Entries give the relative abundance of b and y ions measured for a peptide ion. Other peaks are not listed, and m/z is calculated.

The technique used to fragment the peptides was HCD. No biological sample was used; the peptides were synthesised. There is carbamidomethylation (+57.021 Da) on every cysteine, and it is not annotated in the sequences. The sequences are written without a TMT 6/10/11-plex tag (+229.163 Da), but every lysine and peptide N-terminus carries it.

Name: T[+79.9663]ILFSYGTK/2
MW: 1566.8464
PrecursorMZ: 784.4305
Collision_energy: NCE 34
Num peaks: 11
376.276 13 y1
411.184 17 b1
477.323 6 y2
524.268 2 b2
534.345 22 y3
637.352 6 b3
697.408 13 y4
784.421 100 b4
931.509 22 y6
1044.593 15 y7
1157.677 10 y8

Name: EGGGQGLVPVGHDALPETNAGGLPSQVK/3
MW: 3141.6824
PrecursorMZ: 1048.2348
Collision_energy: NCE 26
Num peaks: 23
376.276 10 y1
659.359 7 b12^2+
716.873 21 b13^2+
752.391 52 b14^2+
763.922 17 y13^2+
787.488 41 y5
808.933 100 b15^2+
828.441 7 b7
921.981 7 b17^2+
927.510 31 b8
957.593 3 y7
972.505 3 b18^2+
1010.537 3 y18^2+
1014.615 10 y8
1029.526 7 b19^2+
1065.045 10 b20^2+
1085.652 3 y9
1108.597 14 y20^2+
1122.066 3 b22^2+
1123.631 3 b10
1178.608 17 b23^2+
1199.695 3 y10
1526.838 21 y13

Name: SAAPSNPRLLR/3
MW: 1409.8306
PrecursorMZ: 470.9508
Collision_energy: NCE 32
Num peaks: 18
175.119 44 y1
288.203 4 y2
317.202 5 b1
327.724 15 y5^2+
384.746 2 y6^2+
388.239 23 b2
401.287 12 y3
459.276 100 b3
476.788 14 y8^2+
505.783 15 b8^2+
512.307 9 y9^2+
547.825 13 y10^2+
562.325 9 b9^2+
618.867 38 b10^2+
643.361 28 b5
654.441 4 y5
757.404 19 b6
952.569 7 y8

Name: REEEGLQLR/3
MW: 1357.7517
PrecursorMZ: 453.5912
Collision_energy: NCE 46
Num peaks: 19
175.119 100 y1
193.639 17 b1^2+
258.161 8 b2^2+
288.203 19 y2
322.682 21 b3^2+
386.271 4 b1
387.203 27 b4^2+
415.714 58 b5^2+
416.262 19 y3
472.256 6 b6^2+
529.346 7 y4
586.367 22 y5
644.357 4 b3
715.410 7 y6
773.399 7 b4
830.421 18 b5
844.452 3 y7
943.505 4 b6
973.495 8 y8

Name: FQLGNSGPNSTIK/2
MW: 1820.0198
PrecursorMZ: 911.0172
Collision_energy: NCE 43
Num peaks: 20
376.276 80 y1
377.239 84 b1
489.360 32 y2
505.297 100 b2
590.407 29 y3
618.381 26 b3
675.403 23 b4
677.440 15 y4
789.446 26 b5
791.482 3 y5
876.478 15 b6
888.535 11 y6
933.499 14 b7
945.557 11 y7
1030.552 3 b8
1032.589 7 y8
1144.595 4 b9
1203.653 6 y10
1231.627 2 b10
1316.737 3 y11

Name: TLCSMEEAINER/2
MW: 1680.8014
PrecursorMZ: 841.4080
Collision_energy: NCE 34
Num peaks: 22
175.119 100 y1
304.162 18 y2
331.218 97 b1
418.204 19 y3
444.302 55 b2
531.289 12 y4
602.326 87 y5
604.333 38 b3
691.365 35 b4
731.368 38 y6
822.405 40 b5
860.411 17 y7
951.448 43 b6
991.451 15 y8
1078.483 32 y9
1080.490 56 b7
1151.527 56 b8
1238.514 45 y10
1264.611 25 b9
1351.598 45 y11
1378.654 7 b10
1507.697 19 b11

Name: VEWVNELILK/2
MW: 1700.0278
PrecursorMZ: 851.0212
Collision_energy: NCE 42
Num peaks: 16
329.239 51 b1
376.276 59 y1
458.281 100 b2
489.360 45 y2
602.444 19 y3
644.361 43 b3
743.429 21 b4
844.570 4 y5
857.472 16 b5
986.514 28 b6
1057.682 4 y7
1099.599 15 b7
1212.683 5 b8
1243.761 2 y8
1325.767 1 b9
1372.804 2 y9

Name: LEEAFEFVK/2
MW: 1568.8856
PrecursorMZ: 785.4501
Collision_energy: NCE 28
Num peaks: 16
343.254 61 b1
376.276 100 y1
472.297 54 b2
475.344 33 y2
601.339 57 b3
622.413 69 y3
672.377 47 b4
751.455 45 y4
819.445 37 b5
898.524 47 y5
948.488 66 b6
969.561 49 y6
1095.556 38 b7
1098.603 39 y7
1194.624 55 b8
1227.646 56 y8

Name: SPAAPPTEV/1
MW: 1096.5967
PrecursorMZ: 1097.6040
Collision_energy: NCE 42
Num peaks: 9
247.129 5 y2
317.202 85 b1
348.177 8 y3
414.255 11 b2
445.229 29 y4
485.292 100 b3
542.282 45 y5
556.329 28 b4
653.382 1 b5

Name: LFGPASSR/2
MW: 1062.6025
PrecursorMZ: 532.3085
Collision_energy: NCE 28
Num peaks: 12
175.119 63 y1
259.140 5 y5^2+
262.151 7 y2
343.254 94 b1
349.183 7 y3
490.323 43 b2
547.344 44 b3
574.294 41 y6
715.434 45 b5
721.363 100 y7
802.466 31 b6
889.498 28 b7

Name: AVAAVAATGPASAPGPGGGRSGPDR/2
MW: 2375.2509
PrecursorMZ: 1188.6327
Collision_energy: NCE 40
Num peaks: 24
175.119 34 y1
301.207 55 b1
387.199 3 y3
400.276 53 b2
444.220 6 y4
471.313 68 b3
531.252 9 y5
542.350 100 b4
641.418 62 b5
712.456 51 b6
746.866 3 y17^2+
783.493 30 b7
797.390 2 y18^2+
832.909 2 y19^2+
868.427 3 y20^2+
884.540 16 b8
917.961 1 y21^2+
941.562 7 b9
988.998 3 y23^2+
1038.533 2 y24^2+
1101.577 23 b24^2+
1180.582 7 y13
1196.684 4 b12
1267.721 2 b13

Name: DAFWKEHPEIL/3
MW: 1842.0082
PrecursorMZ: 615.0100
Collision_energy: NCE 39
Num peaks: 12
132.102 4 y1
245.186 6 y2
345.197 14 b1
416.234 12 b2
471.281 5 y4
553.824 43 b5^2+
563.303 17 b3
618.345 100 b6^2+
686.874 43 b7^2+
749.382 4 b4
799.922 2 b9^2+
1235.682 2 b6